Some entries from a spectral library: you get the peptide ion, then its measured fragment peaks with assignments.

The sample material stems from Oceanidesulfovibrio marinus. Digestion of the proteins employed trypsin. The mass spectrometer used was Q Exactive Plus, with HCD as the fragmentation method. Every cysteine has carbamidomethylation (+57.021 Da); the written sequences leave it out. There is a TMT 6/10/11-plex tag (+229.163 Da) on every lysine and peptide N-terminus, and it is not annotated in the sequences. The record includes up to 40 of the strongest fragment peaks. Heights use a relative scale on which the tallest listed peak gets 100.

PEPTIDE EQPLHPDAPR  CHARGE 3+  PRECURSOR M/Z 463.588
101.071 6 immonium Q
102.055 16 immonium E
110.071 80 immonium H
120.081 9
136.076 15
149.045 7
167.055 10
175.119 10 y1
185.115 90
213.637 30
223.063 7
227.634 10
230.170 8 intact tag
265.118 25
278.146 15 y5²⁺
292.155 8
301.141 10
317.202 7
342.017 11
343.208 31 y3
346.676 7 y6²⁺
356.184 9
356.685 11
359.028 41
360.028 100
361.025 40
391.702 7
392.204 9
403.739 6
430.088 48
431.086 23
441.879 13
454.260 18
458.234 7 y4
487.271 39 b2
555.288 51 y5
584.322 7 b3
669.413 12 a4
692.347 6 y6
697.407 32 b4
Confidence: near certain

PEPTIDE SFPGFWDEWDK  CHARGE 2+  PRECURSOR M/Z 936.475
104.050 7
104.054 6
104.105 8
110.071 9
136.076 11
173.149 5
175.156 6
230.170 70 intact tag
289.206 8 a1
317.202 48 b1
376.275 100 y1
436.275 30 a2
446.259 10 b2-H2O
464.270 76 b2
491.302 17 y2
591.333 9
618.344 6 b4
677.382 19 y3
704.839 10 y9²⁺
737.415 8 a5
762.372 6
765.412 11 b5
806.424 27 y4
812.401 7
833.402 6
904.460 7
921.448 10 y5
927.466 11 prec-H2O²⁺
1066.518 21 b7
1107.532 9 y6
1195.567 7 b8
1408.672 33 y9
1496.669 14 b10
1497.670 15 b10 isotope
1555.729 5 y10
1642.767 5
1713.806 6
1714.808 12
1715.811 14
1717.817 16
Confidence: near certain

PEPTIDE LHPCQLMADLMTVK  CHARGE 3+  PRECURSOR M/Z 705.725
120.081 14
136.076 8
159.092 10
166.053 8
176.350 8
176.359 7
199.107 11
230.170 43 intact tag
263.106 100
315.259 16 a1
343.254 57 b1
369.199 9 b4²⁺
376.275 61 y1
386.149 11 internal-PCQ
387.726 19
419.233 12
433.231 65 b5²⁺
442.322 25
443.325 42
475.343 38 y2
475.776 17
480.313 52 b2
489.773 68 b6²⁺
507.227 10
541.294 7
555.293 19 b7²⁺
576.391 57 y3
590.394 20
590.810 10 b8²⁺
607.420 8
633.436 26
648.325 92 b9²⁺
673.926 7
683.392 7
804.447 12
820.516 11 y5
885.506 9
903.517 13
935.543 13 y6
1006.581 13 y7
Confidence: near certain

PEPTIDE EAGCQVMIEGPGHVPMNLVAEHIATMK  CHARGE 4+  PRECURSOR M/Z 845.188
110.071 27 immonium H
167.081 5
243.097 5
268.129 13
279.133 100
286.139 5
356.180 6
362.170 5
376.275 10 y1
380.180 6
388.183 4
430.249 11 b2
437.717 11
448.230 4
465.275 6 y6²⁺
480.772 8
497.281 4
500.277 7
507.315 6 y2
564.265 13
603.373 9
608.363 12 y3
674.409 6
679.400 35 y4
775.359 7 b5
784.380 6
788.452 7
792.485 12 y5
798.378 10 b13²⁺
842.460 16 y13²⁺
847.912 9 b14²⁺
859.489 10
862.753 6 b22³⁺
874.427 9 b6
960.536 9
1005.467 8 b7
1017.557 5
1075.525 5 b18²⁺
1225.096 8 b21²⁺
1247.592 6 b9
Confidence: near certain

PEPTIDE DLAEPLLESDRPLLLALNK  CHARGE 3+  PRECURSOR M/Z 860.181
120.081 8
230.170 46 intact tag
248.180 14
345.196 25 b1
356.123 30
376.275 33 y1
388.164 21
407.158 25
416.160 25
458.280 12 b2
473.181 69
490.318 31 y2
529.317 14 b3
561.354 12
586.265 14
603.402 9 y3
618.376 69
633.925 41 y9²⁺
643.287 11
658.359 38 b4
674.439 11 y4
717.445 20
734.894 18 b11²⁺
734.956 13 y11²⁺
826.956 11
827.456 12
827.960 100
854.174 10 prec-H2O³⁺
854.510 18 prec-NH3³⁺
875.514 16
961.087 30 y15²⁺
990.542 9
1061.128 9 y17²⁺
1077.573 10
1110.744 12 y8
1117.680 9
1134.594 23
1210.703 17
1211.201 30
1312.664 9
Confidence: near certain